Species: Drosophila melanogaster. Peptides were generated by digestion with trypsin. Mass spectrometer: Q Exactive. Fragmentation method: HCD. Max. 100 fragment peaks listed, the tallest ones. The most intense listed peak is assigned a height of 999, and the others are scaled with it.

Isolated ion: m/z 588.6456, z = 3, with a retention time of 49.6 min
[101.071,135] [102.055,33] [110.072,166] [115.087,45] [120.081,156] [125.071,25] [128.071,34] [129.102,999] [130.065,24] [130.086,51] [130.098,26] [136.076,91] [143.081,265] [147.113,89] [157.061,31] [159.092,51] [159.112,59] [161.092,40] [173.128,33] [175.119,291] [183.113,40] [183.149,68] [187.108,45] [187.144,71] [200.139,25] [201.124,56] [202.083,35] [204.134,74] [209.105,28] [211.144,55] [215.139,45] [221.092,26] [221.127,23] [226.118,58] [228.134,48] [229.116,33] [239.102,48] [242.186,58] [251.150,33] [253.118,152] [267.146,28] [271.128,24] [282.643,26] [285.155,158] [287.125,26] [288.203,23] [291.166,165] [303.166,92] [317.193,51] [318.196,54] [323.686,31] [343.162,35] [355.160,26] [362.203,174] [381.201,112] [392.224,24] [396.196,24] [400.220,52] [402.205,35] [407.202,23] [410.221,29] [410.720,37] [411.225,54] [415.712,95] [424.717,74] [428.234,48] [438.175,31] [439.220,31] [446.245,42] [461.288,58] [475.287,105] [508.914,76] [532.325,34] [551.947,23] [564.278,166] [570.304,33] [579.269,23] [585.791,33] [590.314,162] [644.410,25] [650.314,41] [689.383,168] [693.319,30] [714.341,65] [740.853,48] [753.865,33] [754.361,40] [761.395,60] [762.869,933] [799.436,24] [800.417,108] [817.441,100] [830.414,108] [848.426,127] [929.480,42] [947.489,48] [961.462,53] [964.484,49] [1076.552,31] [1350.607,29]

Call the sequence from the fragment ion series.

In neutral form, the 3+ precursor at m/z 588.6456 has a mass of 1762.915 Da.

y series (read from the C-terminus; start 19.018, water plus a proton):
y1 147.113: +128.095 = K
y2 204.134: +57.021 = G
y3 291.166: +87.032 = S
y4 362.203: +71.037 = A
y5 475.287: +113.084 = L/I
y6 590.314: +115.027 = D
y7 689.383: +99.069 = V
y8 817.441: +128.058 = Q
Gap between the last y ion and the whole peptide (MH+): 946.48 = a gap of unknown composition

The b-ion series, read from the N-terminus, with a start of 1.007 (one proton):
b2 211.144: +210.137 = a gap (could be L/I + P, in either order)
b4 461.288: +250.144 = a gap (could be H + L/I, in either order)
b5 532.325: +71.037 = A
b7 761.395: +229.070 = a gap (could be D + N, in either order)
b8 848.426: +87.031 = S
b9 947.489: +99.063 = V

Partial sequence: [210.137][250.144]A[229.070]SVQVDLASGK. I and L are not distinguished.

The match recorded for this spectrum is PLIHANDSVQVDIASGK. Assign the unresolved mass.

- PL: calculated 210.137, observed 210.137
- IH: calculated 250.143, observed 250.144
- ND: calculated 229.070, observed 229.070
The whole peptide comes to 1762.921 Da, against 1762.915 measured.

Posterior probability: 0.99
Annotated peaks: [(101.071, "imm. Q"), (110.072, "imm. H"), (129.102, "y1-18"), (130.086, "y1-17"), (147.113, "y1"), (183.149, "a2"), (187.108, "y2-17"), (204.134, "y2"), (211.144, "b2"), (291.166, "y3"), (323.686, "b6^2"), (343.162, "internal QVD"), (362.203, "y4"), (381.201, "b7^2"), (400.220, "y8-18^2"), (415.712, "b8-18^2"), (424.717, "b8^2"), (438.175, "internal HAND"), (461.288, "b4"), (475.287, "y5"), (532.325, "b5"), (590.314, "y6"), (689.383, "y7"), (761.395, "b7"), (799.436, "y8-18"), (800.417, "y8-17"), (817.441, "y8"), (830.414, "b8-18"), (848.426, "b8"), (929.480, "b9-18"), (947.489, "b9")]